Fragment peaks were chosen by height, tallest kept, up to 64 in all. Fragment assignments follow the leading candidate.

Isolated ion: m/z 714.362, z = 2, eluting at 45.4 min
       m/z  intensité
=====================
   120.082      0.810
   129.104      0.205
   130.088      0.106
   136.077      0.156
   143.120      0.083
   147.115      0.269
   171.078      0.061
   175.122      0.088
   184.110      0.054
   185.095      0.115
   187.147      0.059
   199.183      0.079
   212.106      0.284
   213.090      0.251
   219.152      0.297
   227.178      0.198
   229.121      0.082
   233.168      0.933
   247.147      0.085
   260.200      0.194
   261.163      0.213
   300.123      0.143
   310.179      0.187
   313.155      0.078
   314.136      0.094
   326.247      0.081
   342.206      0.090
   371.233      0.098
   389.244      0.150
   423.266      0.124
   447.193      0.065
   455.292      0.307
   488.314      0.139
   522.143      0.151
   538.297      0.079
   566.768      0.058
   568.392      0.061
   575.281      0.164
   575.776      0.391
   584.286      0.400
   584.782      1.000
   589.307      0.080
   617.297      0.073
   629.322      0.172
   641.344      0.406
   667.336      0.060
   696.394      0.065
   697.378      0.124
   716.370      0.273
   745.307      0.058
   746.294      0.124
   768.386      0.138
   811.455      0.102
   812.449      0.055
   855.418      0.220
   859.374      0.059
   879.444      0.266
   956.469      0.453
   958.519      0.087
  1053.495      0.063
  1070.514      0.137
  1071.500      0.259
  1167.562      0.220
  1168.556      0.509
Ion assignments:
ion	m/z
y1	147.115
y2	310.179
y3	423.266
y4	538.297
y5	667.336
y6	768.386
y7	855.418
y8	956.469
y9	1070.514
y10	1167.562
y10²⁺	584.286
b2	261.163
y1-H2O	129.104
y1-NH3	130.088
y9-NH3	1053.495
y10-H2O²⁺	575.281
y10-NH3²⁺	575.776
a2	233.168
int(PN-CO)	184.110
int(PN)	212.106
int(DI)	229.121
int(PNT)	313.155
immonium F	120.082
immonium Y	136.077
Ranking:
- FLPNTSTEDIYK [90%]
Calculated monoisotopic mass: 1426.6980 Da
Bonds covered: 10 of 11
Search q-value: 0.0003
Protein match: Large ribosomal subunit protein uL22 (rplV, A0AB35G097)
Organism: Leuconostoc gelidum
Observed mass: 1426.709 Da

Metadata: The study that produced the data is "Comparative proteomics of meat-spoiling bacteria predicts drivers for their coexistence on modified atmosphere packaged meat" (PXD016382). Experimental condition: material: bacterial cells; medium: meat simulation medium; time: exponential growth phase. Proteolysis was carried out with trypsin. MS instrument: Q Exactive HF-X | fragmentation: HCD.